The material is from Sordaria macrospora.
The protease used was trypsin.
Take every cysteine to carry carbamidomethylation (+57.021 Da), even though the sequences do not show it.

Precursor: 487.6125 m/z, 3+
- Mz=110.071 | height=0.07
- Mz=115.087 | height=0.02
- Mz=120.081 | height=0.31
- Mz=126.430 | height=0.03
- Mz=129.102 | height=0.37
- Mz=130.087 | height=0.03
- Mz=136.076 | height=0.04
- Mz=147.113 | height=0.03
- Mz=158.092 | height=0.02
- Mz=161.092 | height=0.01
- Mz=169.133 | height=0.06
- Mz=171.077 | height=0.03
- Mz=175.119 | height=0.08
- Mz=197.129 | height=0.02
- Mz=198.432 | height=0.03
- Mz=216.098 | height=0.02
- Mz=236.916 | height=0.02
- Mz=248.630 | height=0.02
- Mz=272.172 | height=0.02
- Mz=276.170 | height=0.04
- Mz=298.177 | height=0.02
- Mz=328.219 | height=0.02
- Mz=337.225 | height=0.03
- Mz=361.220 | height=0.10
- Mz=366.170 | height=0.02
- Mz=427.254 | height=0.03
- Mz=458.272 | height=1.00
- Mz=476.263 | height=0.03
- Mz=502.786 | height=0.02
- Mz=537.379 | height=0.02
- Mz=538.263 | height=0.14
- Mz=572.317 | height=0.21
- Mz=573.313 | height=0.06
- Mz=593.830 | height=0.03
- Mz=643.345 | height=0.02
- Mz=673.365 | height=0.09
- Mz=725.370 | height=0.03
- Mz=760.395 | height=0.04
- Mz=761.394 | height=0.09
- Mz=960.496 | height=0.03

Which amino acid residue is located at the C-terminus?
Arginine [R].

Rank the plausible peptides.
FKKPVTSTNPSVR (99%)

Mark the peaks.
120.08 = F immonium; 158.09 = y1-17; 169.13 = internal PV-28; 175.12 = y1; 197.13 = internal PV; 216.10 = internal TN; 276.17 = b2; 298.18 = internal PVT; 361.22 = y3; 458.27 = y4; 572.32 = y5; 673.37 = y6; 760.40 = y7